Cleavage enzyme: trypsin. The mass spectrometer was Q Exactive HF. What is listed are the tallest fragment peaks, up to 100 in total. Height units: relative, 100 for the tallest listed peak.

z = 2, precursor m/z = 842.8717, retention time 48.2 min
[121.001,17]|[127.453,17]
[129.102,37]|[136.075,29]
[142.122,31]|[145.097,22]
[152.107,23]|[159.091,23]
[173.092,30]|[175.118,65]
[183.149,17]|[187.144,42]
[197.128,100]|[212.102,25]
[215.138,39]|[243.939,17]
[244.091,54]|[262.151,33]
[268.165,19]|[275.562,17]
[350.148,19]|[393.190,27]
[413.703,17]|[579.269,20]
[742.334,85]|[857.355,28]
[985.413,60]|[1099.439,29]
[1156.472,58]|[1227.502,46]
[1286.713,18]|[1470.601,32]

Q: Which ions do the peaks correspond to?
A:
175.118	y1 +R
262.151	y2 +S
393.190	y3 +M
579.269	y4 +W
742.334	y5 +Y
857.355	y6 +D
985.413	y8 +GA
1156.472	y10 +GN
1227.502	y11 +A
1470.601	y14 +AGD
215.138	b2 +LT
197.128	b2-H2O
268.165	b3-H2O
187.144	a2
145.097	internal TA-CO
173.092	internal TA
244.091	internal AGD
350.148	internal YW
136.075	Imm-Y
159.091	Imm-W

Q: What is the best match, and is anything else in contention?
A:
1) LTAGDAGNGADYWMSR, probability 99%